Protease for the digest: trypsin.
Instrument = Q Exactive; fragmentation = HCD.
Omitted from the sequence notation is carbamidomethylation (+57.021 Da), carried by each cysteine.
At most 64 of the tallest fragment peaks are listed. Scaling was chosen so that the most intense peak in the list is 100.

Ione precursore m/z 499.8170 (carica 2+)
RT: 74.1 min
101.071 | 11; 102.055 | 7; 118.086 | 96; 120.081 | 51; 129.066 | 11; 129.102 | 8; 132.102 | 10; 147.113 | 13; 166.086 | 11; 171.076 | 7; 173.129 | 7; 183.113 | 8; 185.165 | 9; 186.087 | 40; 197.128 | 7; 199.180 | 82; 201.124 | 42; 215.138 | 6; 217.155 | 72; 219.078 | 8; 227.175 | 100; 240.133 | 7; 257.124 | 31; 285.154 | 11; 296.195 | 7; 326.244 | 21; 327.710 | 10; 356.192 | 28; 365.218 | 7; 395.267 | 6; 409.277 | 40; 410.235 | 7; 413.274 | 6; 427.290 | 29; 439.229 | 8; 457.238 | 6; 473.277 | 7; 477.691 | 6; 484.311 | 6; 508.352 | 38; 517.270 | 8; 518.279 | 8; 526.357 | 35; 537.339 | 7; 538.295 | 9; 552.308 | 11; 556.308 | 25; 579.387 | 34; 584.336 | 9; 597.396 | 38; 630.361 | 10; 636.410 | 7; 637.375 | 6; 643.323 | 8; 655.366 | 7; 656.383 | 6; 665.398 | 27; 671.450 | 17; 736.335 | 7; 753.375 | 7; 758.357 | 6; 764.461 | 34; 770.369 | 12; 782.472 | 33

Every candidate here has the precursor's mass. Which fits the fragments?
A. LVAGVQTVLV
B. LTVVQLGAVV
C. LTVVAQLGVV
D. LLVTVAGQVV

Answer: D

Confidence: high, 99%
Fragment ions:
227.175	b2
118.086	y1
199.180	a2
217.155	y2
201.124	internal VT
409.277	b4-H2O
186.087	internal GQ
597.396	b6
508.352	b5-H2O
526.357	b5
579.387	b6-H2O
764.461	b8-H2O
782.472	b8
257.124	internal AGQ
427.290	b4
356.192	internal VAGQ
326.244	b3
101.071	Q immonium
285.154	internal GQV
129.066	internal AG
183.113	internal VT-H2O
173.129	internal VT-CO
636.410	b7-H2O
473.277	y5
413.274	internal LVTV